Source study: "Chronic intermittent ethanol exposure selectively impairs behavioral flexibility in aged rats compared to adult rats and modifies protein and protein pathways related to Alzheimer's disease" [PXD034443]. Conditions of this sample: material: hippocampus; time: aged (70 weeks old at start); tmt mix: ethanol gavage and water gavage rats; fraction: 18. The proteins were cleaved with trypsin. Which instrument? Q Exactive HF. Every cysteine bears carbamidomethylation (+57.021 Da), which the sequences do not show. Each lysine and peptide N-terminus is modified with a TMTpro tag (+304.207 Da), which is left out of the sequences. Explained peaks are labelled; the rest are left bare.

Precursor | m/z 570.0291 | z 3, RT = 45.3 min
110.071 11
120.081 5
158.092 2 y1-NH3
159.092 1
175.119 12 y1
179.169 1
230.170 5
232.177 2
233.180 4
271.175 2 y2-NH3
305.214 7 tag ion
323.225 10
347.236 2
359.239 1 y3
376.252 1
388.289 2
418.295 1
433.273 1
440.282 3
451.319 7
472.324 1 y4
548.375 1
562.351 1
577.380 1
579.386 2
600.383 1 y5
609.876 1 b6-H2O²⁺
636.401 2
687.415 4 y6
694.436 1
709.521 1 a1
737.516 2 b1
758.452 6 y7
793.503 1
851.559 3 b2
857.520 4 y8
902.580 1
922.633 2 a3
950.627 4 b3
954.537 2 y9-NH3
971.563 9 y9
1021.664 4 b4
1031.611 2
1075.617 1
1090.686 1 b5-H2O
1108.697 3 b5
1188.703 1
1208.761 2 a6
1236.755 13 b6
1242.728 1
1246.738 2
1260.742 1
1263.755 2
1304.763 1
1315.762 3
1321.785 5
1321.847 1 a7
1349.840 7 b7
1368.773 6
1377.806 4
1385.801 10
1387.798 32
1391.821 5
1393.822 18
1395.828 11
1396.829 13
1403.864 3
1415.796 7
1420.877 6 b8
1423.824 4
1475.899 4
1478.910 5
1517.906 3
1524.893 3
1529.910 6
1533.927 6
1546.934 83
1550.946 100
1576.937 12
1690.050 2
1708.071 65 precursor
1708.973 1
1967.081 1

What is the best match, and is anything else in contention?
{"KNVASQLAIR": "confident, 99%"}

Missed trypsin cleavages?
The chain stayed uncut after K1, which makes 1.

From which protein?
Large ribosomal subunit protein mL45 (Mrpl45, A0A8I5ZTB9), residues 114 to 123.